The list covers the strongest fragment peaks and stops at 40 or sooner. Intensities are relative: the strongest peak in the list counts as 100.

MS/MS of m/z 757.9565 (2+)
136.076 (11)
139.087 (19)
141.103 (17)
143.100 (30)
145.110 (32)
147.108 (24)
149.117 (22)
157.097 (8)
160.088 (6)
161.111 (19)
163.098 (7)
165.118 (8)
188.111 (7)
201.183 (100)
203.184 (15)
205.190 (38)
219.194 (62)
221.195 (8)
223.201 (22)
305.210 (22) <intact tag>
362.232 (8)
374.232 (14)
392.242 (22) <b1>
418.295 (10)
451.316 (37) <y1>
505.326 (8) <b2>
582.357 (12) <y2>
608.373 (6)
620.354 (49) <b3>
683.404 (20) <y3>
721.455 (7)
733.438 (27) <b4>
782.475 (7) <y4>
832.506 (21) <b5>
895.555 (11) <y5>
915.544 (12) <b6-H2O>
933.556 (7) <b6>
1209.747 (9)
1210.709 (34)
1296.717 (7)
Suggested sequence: (+304.21)-SLDLVTMK(+304.21) (0.65); else (+304.21)-SIDLVTMK(+304.21) (0.35)
Mass alone cannot separate the I and L versions.
Precursor neutral mass: 1513.898 Da

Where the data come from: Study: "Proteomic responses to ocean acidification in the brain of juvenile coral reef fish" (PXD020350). The sample was sourced from Acanthochromis polyacanthus. Proteins were digested with trypsin. Which instrument? Q Exactive HF.